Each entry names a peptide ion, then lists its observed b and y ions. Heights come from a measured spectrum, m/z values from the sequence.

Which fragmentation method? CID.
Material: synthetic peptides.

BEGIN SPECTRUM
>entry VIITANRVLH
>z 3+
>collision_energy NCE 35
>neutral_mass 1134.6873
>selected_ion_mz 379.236
n	m/z	Relative intensity	label
1	156.0768	10	y(1)
2	213.1598	110	b(2)
3	355.2088	10	y(6) 2+
4	405.7327	50	y(7) 2+
5	462.2747	999	y(8) 2+
6	518.8167	40	y(9) 2+
END SPECTRUM

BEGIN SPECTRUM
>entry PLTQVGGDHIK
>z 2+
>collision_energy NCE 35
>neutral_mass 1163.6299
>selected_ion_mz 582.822
n	m/z	Relative intensity	label
1	211.1441	130	b(2)
2	260.1969	60	y(2)
3	285.1557	10	y(5) 2+
4	312.1918	190	b(3)
5	313.6665	30	y(6) 2+
6	363.2007	10	y(7) 2+
7	397.2558	230	y(3)
8	427.2299	20	y(8) 2+
9	440.2504	260	b(4)
10	453.2274	150	b(9) 2+
11	477.7538	360	y(9) 2+
12	509.7694	200	b(10) 2+
13	512.2827	120	y(4)
14	534.2958	270	y(10) 2+
15	539.3188	500	b(5)
16	569.3042	160	y(5)
17	596.3402	50	b(6)
18	626.3256	999	y(6)
19	653.3617	50	b(7)
20	725.3940	470	y(7)
21	768.3887	280	b(8)
22	853.4526	190	y(8)
23	905.4476	160	b(9)
24	954.5003	829	y(9)
25	1018.5316	230	b(10)
26	1067.5844	50	y(10)
END SPECTRUM

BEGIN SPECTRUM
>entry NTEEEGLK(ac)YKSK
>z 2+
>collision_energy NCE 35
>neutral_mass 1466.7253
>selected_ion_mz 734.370
n	m/z	Relative intensity	label
1	216.0979	100	b(2)
2	234.1448	150	y(2)
3	345.1405	70	b(3)
4	362.2398	130	y(3)
5	433.2607	30	y(7) 2+
6	474.1831	80	b(4)
7	497.7820	40	y(8) 2+
8	525.3031	490	y(4)
9	553.7537	70	b(9) 2+
10	562.3033	110	y(9) 2+
11	603.2256	90	b(5)
12	617.8011	330	b(10) 2+
13	626.8246	470	y(10) 2+
14	660.2471	110	b(6)
15	661.3171	50	b(11) 2+
16	677.3484	500	y(11) 2+
17	695.4086	579	y(5)
18	773.3312	80	b(7)
19	808.4927	140	y(6)
20	865.5142	999	y(7)
21	943.4367	120	b(8)
22	994.5568	709	y(8)
23	1106.5000	210	b(9)
24	1123.5994	629	y(9)
25	1234.5950	140	b(10)
26	1252.6420	370	y(10)
27	1321.6271	130	b(11)
END SPECTRUM

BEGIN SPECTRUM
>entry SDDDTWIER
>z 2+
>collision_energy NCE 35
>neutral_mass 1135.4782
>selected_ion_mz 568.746
n	m/z	Relative intensity	label
1	175.1190	279	y(1)
2	203.0663	279	b(2)
3	304.1616	651	y(2)
4	318.0932	209	b(3)
5	410.2034	46	y(6) 2+
6	417.2456	790	y(3)
7	433.1201	302	b(4)
8	467.7169	186	y(7) 2+
9	525.2303	163	y(8) 2+
10	534.1678	604	b(5)
11	603.3250	999	y(4)
12	704.3726	604	y(5)
13	720.2471	372	b(6)
14	819.3995	372	y(6)
15	833.3312	302	b(7)
16	934.4265	906	y(7)
17	962.3738	232	b(8)
END SPECTRUM

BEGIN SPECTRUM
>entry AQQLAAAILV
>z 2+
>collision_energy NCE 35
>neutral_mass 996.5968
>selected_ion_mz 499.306
n	m/z	Relative intensity	label
1	231.1703	110	y(2)
2	328.1616	40	b(3)
3	344.2544	100	y(3)
4	415.2915	250	y(4)
5	441.2456	999	b(4)
6	486.3286	240	y(5)
7	512.2827	240	b(5)
8	557.3657	60	y(6)
9	583.3198	360	b(6)
10	654.3569	160	b(7)
11	670.4498	70	y(7)
12	767.4410	280	b(8)
13	880.5251	100	b(9)
END SPECTRUM

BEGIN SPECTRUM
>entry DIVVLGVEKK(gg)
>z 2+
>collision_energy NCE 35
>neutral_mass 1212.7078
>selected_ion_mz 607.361
n	m/z	Relative intensity	label
1	229.1183	140	b(2)
2	261.1557	80	y(1)
3	328.1867	360	b(3)
4	389.2507	90	y(2)
5	394.2372	20	y(6) 2+
6	427.2551	420	b(4)
7	443.7715	10	y(7) 2+
8	493.3057	100	y(8) 2+
9	518.2933	200	y(3)
10	540.3392	270	b(5)
11	549.8477	160	y(9) 2+
12	597.3607	80	b(6)
13	617.3617	140	y(4)
14	674.3832	999	y(5)
15	696.4291	120	b(7)
16	787.4672	519	y(6)
17	825.4716	70	b(8)
18	886.5356	250	y(7)
19	953.5666	30	b(9)
20	985.6041	60	y(8)
END SPECTRUM

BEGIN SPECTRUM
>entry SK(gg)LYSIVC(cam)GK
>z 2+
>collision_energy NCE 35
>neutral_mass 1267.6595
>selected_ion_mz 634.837
n	m/z	Relative intensity	label
1	204.1343	40	y(2)
2	330.1772	270	b(2)
3	332.1783	10	y(6) 2+
4	347.1819	20	b(5) 2+
5	364.1649	280	y(3)
6	443.2613	460	b(3)
7	453.2582	20	b(7) 2+
8	463.2333	220	y(4)
9	470.2520	30	y(8) 2+
10	533.2735	110	b(8) 2+
11	576.3174	290	y(5)
12	591.3210	170	y(9) 2+
13	606.3246	639	b(4)
14	663.3494	519	y(6)
15	693.3566	60	b(5)
16	806.4407	140	b(6)
17	826.4128	779	y(7)
18	905.5091	200	b(7)
19	939.4968	999	y(8)
20	1065.5398	130	b(8)
21	1122.5612	30	b(9)
END SPECTRUM

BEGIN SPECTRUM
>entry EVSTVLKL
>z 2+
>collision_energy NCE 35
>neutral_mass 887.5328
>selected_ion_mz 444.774
n	m/z	Relative intensity	label
1	132.1019	136	y(1)
2	229.1183	125	b(2)
3	260.1969	999	y(2)
4	316.1503	11	b(3)
5	330.7182	193	y(6) 2+
6	373.2809	919	y(3)
7	379.2263	136	b(7) 2+
8	380.2524	68	y(7) 2+
9	472.3493	500	y(4)
10	516.2664	34	b(5)
11	573.3970	136	y(5)
12	629.3505	79	b(6)
13	660.4291	534	y(6)
14	757.4454	148	b(7)
END SPECTRUM

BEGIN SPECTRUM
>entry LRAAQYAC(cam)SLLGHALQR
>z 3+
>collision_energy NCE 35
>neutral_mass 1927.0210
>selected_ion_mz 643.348
n	m/z	Relative intensity	label
1	312.6824	176	y(5) 2+
2	341.2296	118	b(3)
3	352.1979	59	b(6) 2+
4	387.7165	118	b(7) 2+
5	397.7352	235	y(7) 2+
6	416.2616	235	y(3)
7	454.2773	588	y(8) 2+
8	467.7318	59	b(8) 2+
9	487.2987	411	y(4)
10	497.7932	294	y(9) 2+
11	511.2478	881	b(9) 2+
12	540.3253	176	b(5)
13	567.7899	235	b(10) 2+
14	577.8086	118	y(10) 2+
15	613.3271	176	y(11) 2+
16	624.3576	646	y(5)
17	652.8427	59	b(12) 2+
18	681.3791	999	y(6)
19	703.3886	176	b(6)
20	721.3721	294	b(13) 2+
21	756.8906	235	b(14) 2+
22	758.8881	118	y(13) 2+
23	774.4257	353	b(7)
24	794.4631	588	y(7)
25	813.4327	235	b(15) 2+
26	829.9252	118	y(15) 2+
27	877.4620	235	b(16) 2+
28	907.5472	470	y(8)
29	934.4564	118	b(8)
30	994.5792	118	y(9)
31	1021.4884	235	b(9)
32	1134.5724	235	b(10)
33	1154.6099	176	y(10)
34	1247.6565	59	b(11)
35	1304.6780	59	b(12)
END SPECTRUM

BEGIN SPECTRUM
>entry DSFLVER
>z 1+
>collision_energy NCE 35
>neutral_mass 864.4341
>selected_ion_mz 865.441
n	m/z	Relative intensity	label
1	350.1347	40	b(3)
2	403.2299	10	y(3)
3	463.2187	50	b(4)
4	516.3140	20	y(4)
5	562.2871	30	b(5)
6	663.3824	40	y(5)
7	691.3297	20	b(6)
8	750.4145	999	y(6)
END SPECTRUM

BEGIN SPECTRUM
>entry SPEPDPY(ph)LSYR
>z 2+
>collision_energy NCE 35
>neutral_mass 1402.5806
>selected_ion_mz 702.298
n	m/z	Relative intensity	label
1	314.1347	200	b(3)
2	338.1823	30	y(2)
3	425.2143	140	y(3)
4	439.6940	490	y(6) 2+
5	497.2075	50	y(7) 2+
6	526.2144	390	b(5)
7	538.2984	130	y(4)
8	545.7339	739	y(8) 2+
9	610.2552	90	y(9) 2+
10	658.7816	100	y(10) 2+
11	781.3280	20	y(5)
12	866.2968	20	b(7)
13	878.3808	999	y(6)
14	979.3809	20	b(8)
15	993.4077	70	y(7)
16	1090.4604	779	y(8)
17	1219.5031	40	y(9)
18	1229.4762	10	b(10)
END SPECTRUM

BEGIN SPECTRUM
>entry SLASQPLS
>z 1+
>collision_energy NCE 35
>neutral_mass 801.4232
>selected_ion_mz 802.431
n	m/z	Relative intensity	label
1	272.1605	130	b(3)
2	316.1867	340	y(3)
3	359.1925	100	b(4)
4	444.2453	80	y(4)
5	487.2511	999	b(5)
6	531.2773	110	y(5)
7	584.3038	70	b(6)
8	602.3144	130	y(6)
9	697.3879	569	b(7)
END SPECTRUM

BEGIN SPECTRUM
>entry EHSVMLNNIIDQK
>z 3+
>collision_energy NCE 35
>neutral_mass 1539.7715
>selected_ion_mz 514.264
n	m/z	Relative intensity	label
1	275.1714	40	y(2)
2	308.6869	20	y(5) 2+
3	349.1705	30	b(6) 2+
4	365.7083	30	y(6) 2+
5	390.1983	150	y(3)
6	406.1920	40	b(7) 2+
7	422.7298	50	y(7) 2+
8	463.2134	150	b(8) 2+
9	479.2718	10	y(8) 2+
10	503.2824	999	y(4)
11	519.7555	60	b(9) 2+
12	544.7921	20	y(9) 2+
13	576.2975	120	b(10) 2+
14	584.2497	50	b(5)
15	616.3665	70	y(5)
16	633.8110	80	b(11) 2+
17	697.3338	80	b(6)
18	697.8403	20	b(12) 2+
19	730.4094	40	y(6)
20	811.3767	30	b(7)
21	844.4523	20	y(7)
22	925.4196	120	b(8)
23	1038.5037	10	b(9)
END SPECTRUM